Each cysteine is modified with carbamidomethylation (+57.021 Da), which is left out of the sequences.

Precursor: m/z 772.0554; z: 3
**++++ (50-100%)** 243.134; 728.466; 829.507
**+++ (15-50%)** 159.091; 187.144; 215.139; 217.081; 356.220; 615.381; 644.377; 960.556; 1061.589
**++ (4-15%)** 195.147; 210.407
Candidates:
#1 IELLDDFDEYTMTIQQVIK (fairly high)
Formula: C104H164N22O35S
Calculated monoisotopic mass: 2313.1450 Da
Mass error: -0.3 ppm
Bond coverage: 7 of 18
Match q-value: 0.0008
Cleavage: one end was not made by the enzyme
Residues the ladder does not order: I1-E2, L4-Y10, Q15-K19
Fragment ions:
ion	m/z
a2	215.14
b2	243.13
b3	356.22
y5	615.38
y6	728.47
y7	829.51
y8	960.56
y9	1061.59

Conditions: The digestion used trypsin. Mass spectrometer used: Q Exactive Plus.